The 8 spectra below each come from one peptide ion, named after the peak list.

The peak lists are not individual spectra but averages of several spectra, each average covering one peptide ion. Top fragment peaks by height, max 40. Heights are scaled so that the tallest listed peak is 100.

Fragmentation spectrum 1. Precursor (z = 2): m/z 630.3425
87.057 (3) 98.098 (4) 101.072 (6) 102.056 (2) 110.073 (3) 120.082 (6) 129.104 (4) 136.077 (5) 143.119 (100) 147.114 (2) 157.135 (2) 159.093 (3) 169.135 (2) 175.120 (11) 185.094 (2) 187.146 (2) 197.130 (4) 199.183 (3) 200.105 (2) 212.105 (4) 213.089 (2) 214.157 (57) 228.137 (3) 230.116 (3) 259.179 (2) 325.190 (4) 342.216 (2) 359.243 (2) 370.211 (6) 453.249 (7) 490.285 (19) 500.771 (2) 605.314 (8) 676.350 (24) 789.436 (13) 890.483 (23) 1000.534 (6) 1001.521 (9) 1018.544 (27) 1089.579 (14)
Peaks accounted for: 175.120: y1, 359.243: y3, 490.285: y4, 605.314: y5, 676.350: y6, 789.436: y7, 890.483: y8, 1018.544: y9, 1089.579: y10, 370.211: b3, 1000.534: y9-H2O, 1001.521: y9-NH3, 500.771: y9-H2O 2+, 453.249: b4-H2O, 143.119: a1, 214.157: a2, 342.216: a3, 200.105: int. AQ, 212.105: int. QT-H2O, 230.116: int. QT, 101.072: Imm-Q
Candidate peptides: {"[+57.0215]-LAQTIADMALR": "99%"}
Theoretical neutral mass: 1258.6704 Da
Cleavages seen: 9 of 10
Organism: Escherichia coli

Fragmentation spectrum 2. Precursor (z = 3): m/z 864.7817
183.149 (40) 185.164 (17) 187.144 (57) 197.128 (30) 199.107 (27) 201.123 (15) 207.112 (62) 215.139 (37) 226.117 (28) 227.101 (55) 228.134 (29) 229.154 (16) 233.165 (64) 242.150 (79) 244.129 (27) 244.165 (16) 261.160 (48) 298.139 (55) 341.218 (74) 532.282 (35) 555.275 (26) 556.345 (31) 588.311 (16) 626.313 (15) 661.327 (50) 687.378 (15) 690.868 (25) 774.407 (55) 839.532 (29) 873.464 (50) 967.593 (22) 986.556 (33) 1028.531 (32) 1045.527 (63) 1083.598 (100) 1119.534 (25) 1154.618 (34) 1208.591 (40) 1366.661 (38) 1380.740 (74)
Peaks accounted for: 532.282: y4, 661.327: y5, 774.407: y6, 1045.527: y9, 1208.591: y10, 1366.661: y12, 242.150: b2, 341.218: b3, 555.275: int. PLSQE, 626.313: int. PLSQEA
Candidate peptides: {"LQVLPLSQEAFSAYGDVIETQQR": "90%"}
Theoretical neutral mass: 2591.3231 Da
Cleavages seen: 8 of 22
Organism: Escherichia coli

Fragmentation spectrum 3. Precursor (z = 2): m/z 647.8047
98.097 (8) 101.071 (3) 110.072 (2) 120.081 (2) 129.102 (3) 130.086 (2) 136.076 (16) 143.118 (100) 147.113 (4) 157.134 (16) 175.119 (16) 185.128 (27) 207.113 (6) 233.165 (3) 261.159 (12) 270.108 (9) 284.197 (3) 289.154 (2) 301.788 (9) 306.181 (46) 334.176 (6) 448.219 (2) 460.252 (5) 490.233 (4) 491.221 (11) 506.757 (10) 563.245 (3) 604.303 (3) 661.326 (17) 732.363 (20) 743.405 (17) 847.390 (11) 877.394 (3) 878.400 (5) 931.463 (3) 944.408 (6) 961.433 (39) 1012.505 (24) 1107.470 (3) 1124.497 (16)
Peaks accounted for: 175.119: y1, 491.221: y4, 604.303: y5, 661.326: y6, 732.363: y7, 847.390: y8, 961.433: y9, 1124.497: y10, 334.176: b2, 448.219: b3, 563.245: b4, 944.408: y9-NH3, 1107.470: y10-NH3, 143.118: a1, 306.181: a2, 136.076: Imm-Y
Candidate peptides: {"[+57.0215]-LYNDAGISNDR": "99%"}
Theoretical neutral mass: 1293.5949 Da
Cleavages seen: 8 of 10
Organism: Escherichia coli

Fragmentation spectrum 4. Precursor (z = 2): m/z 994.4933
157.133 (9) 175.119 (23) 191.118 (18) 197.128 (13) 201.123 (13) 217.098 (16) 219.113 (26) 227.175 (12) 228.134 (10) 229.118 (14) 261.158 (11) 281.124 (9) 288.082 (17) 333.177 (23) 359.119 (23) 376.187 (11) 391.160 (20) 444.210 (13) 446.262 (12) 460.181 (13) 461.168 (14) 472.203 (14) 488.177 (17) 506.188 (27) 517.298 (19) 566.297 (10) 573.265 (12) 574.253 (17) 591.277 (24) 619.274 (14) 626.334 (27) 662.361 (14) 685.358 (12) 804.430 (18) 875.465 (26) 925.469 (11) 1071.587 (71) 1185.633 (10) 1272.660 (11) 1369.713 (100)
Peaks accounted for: 333.177: y3, 446.262: y4, 517.298: y5, 804.430: y8, 875.465: y9, 1071.587: y11, 1185.633: y12, 1272.660: y13, 1369.713: y14, 685.358: y14 2+, 219.113: b2, 391.160: b4, 506.188: b5, 619.274: b6, 488.177: b5-H2O, 191.118: a2, 591.277: a6, 197.128: int. PV, 201.123: int. DL-CO, 229.118: int. DL, 288.082: int. GDD, 359.119: int. AGDD, 566.297: int. PSNPVA
Candidate peptides: {"FAGDDLPSNPVACALAIADK": "99%"}
Theoretical neutral mass: 1986.9721 Da
Cleavages seen: 12 of 19
Organism: Escherichia coli

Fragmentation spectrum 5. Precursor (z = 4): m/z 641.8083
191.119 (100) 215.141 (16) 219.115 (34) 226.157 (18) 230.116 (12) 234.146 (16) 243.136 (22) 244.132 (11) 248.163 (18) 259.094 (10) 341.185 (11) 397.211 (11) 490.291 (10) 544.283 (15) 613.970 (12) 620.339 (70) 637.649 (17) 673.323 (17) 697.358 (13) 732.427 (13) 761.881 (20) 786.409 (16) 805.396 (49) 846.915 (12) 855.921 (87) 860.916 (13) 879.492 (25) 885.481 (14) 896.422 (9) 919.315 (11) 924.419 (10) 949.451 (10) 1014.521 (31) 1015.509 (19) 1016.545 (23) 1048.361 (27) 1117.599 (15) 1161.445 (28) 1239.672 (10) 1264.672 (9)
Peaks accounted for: 234.146: y2, 397.211: y3, 544.283: y4, 673.323: y5, 786.409: y6, 885.481: y7, 1014.521: y8, 1239.672: y10, 620.339: y10 2+, 230.116: int. ASA, 341.185: int. DPK, 1015.509: y8 13C
Candidate peptides: {"GLIEEM[+15.9949]ASAYEDPKEVIEFYSK": "90%"}
Theoretical neutral mass: 2563.2040 Da
Cleavages seen: 8 of 21
Organism: Escherichia coli

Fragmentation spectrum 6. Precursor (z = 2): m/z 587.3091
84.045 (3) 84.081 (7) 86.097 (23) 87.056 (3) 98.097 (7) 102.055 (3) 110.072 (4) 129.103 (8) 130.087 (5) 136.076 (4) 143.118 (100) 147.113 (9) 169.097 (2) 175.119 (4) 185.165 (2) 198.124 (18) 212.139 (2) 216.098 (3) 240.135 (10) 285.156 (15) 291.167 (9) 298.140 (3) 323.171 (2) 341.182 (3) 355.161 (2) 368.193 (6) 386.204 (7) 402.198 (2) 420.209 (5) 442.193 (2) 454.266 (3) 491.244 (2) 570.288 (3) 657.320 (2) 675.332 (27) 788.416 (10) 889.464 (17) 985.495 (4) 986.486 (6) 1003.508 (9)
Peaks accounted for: 147.113: y1, 291.167: y3, 420.209: y4, 491.244: y5, 675.332: y7, 788.416: y8, 889.464: y9, 1003.508: y10, 285.156: b2, 386.204: b3, 129.103: y1-H2O, 130.087: y1-NH3, 402.198: y4-H2O, 570.288: y6-H2O, 657.320: y7-H2O, 985.495: y10-H2O, 986.486: y10-NH3, 368.193: b3-H2O, 143.118: a1, 169.097: int. PA, 216.098: int. NT, 298.140: int. PAE, 355.161: int. PAEG, 442.193: int. PAEGS, 84.045: Imm-E-H2O, 84.081: Imm-K-NH3, 86.097: Imm-L/I, 87.056: Imm-N, 102.055: Imm-E
Candidate peptides: {"[+57.0215]-LNTLSPAEGSK": "99%"}
Theoretical neutral mass: 1172.6037 Da
Cleavages seen: 8 of 10
Organism: Escherichia coli

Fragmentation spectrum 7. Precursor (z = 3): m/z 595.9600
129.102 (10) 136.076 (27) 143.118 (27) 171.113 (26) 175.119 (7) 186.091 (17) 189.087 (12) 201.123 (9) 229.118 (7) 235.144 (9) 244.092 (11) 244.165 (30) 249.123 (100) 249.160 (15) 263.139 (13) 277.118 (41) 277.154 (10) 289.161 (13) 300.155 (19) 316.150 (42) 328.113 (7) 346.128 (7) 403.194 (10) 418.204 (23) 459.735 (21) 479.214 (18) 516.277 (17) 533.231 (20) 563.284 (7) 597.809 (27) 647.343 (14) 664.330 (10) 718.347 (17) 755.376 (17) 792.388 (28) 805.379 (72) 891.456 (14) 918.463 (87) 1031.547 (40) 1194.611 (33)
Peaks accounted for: 175.119: y1, 289.161: y3, 418.204: y4, 533.231: y5, 718.347: y6, 805.379: y7, 403.194: y7 2+, 918.463: y8, 459.735: y8 2+, 1031.547: y9, 516.277: y9 2+, 1194.611: y10, 597.809: y10 2+, 647.343: y11 2+, 755.376: y13 2+, 277.118: b2, 249.123: a2, 201.123: int. LS, 229.118: int. EV, 235.144: int. VY-CO, 244.092: int. EGG, 249.160: int. YI-CO, 263.139: int. VY, 277.154: int. YI, 316.150: int. SEV, 328.113: int. ESE-H2O, 346.128: int. ESE, 479.214: int. SEVY, 136.076: Imm-Y
Candidate peptides: {"FESEVYILSK[+57.0215]DEGGR": "95%"}
Theoretical neutral mass: 1784.8581 Da
Cleavages seen: 11 of 14

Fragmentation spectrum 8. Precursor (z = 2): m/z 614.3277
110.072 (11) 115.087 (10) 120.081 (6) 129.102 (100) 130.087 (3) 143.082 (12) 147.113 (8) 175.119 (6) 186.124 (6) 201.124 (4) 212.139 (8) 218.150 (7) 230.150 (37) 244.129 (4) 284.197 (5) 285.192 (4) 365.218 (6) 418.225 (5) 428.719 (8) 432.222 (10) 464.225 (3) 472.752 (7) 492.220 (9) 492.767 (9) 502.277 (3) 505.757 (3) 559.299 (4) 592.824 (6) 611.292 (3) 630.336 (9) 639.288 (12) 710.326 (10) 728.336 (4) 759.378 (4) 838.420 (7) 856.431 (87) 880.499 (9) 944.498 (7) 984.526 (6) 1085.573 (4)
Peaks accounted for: 147.113: y1, 218.150: y2, 365.218: y3, 502.277: y4, 559.299: y5, 630.336: y6, 759.378: y7, 856.431: y8, 428.719: y8 2+, 984.526: y9, 492.767: y9 2+, 1085.573: y10, 143.082: b1, 244.129: b2, 432.222: b8 2+, 505.757: b9 2+, 129.102: y1-H2O, 130.087: y1-NH3, 201.124: y2-NH3, 838.420: y8-H2O, 115.087: a1, 212.139: int. TK-H2O, 230.150: int. TK, 492.220: int. PEAGH, 639.288: int. PEAGHF, 110.072: Imm-H, 120.081: Imm-F
Candidate peptides: {"[+43.0058]-VTKPEAGHFAK": "99%"}
Theoretical neutral mass: 1226.6408 Da
Cleavages seen: 10 of 10
Organism: Escherichia coli

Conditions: Sample species: Escherichia coli. Fragmentation = HCD.